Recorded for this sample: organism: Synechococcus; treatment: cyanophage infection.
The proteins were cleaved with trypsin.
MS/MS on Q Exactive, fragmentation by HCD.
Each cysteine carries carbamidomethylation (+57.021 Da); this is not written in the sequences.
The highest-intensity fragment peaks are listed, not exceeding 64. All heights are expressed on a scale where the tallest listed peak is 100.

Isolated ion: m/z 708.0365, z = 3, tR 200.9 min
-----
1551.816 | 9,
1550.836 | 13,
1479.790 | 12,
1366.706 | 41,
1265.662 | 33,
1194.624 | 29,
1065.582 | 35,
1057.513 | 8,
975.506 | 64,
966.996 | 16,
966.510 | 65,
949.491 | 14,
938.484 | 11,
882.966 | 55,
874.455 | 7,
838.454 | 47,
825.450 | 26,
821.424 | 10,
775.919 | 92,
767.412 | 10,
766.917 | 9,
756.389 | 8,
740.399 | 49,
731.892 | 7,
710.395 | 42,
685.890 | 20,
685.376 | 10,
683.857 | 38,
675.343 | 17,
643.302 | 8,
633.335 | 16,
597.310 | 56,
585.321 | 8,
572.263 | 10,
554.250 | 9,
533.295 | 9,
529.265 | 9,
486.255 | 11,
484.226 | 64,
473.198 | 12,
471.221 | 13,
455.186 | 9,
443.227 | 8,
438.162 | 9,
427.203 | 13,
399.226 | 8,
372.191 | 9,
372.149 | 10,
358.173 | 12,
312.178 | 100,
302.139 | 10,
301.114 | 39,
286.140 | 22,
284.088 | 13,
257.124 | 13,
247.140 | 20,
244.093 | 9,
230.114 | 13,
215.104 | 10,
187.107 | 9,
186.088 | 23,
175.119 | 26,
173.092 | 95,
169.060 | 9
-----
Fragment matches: {"y1": 175.119, "y2": 312.178, "y3": 427.203, "y4": 484.226, "y5": 597.310, "y6": 710.395, "y7": 838.454, "y8": 966.510, "y9": 1065.582, "y9 2+": 533.295, "y10": 1194.624, "y11": 1265.662, "y11 2+": 633.335, "y12": 1366.706, "y12 2+": 683.857, "y13": 1479.790, "y13 2+": 740.399, "y14": 1550.836, "y14 2+": 775.919, "y15 2+": 825.450, "y16 2+": 882.966, "y18 2+": 975.506, "b2": 173.092, "b3": 230.114, "b4": 358.173, "b5": 473.198, "b6": 572.263, "b7": 643.302, "b8": 756.389, "b11": 1057.513, "y7-NH3": 821.424, "y8-NH3": 949.491, "y12-NH3 2+": 675.343, "y13-NH3 2+": 731.892, "y14-H2O 2+": 766.917, "y14-NH3 2+": 767.412, "y16-NH3 2+": 874.455, "y17-NH3 2+": 938.484, "y18-NH3 2+": 966.996, "b5-H2O": 455.186, "internal GQ": 186.088, "internal DV-CO": 187.107, "internal DV": 215.104, "internal QD": 244.093, "internal QQ": 257.124, "internal DVA": 286.140, "internal GQD": 301.114, "internal AGQD": 372.149, "internal DVAL": 399.226}
Assignment: TAGQDVALTAEVQQLLGDHR
How sure: 99%
Modifications: none; Molecular formula: C89H148N28O32; Mass error: +2.9 ppm; Bonds covered: 18 of 19; Precursor neutral mass: 2121.088 Da; Specificity: one end was not made by the enzyme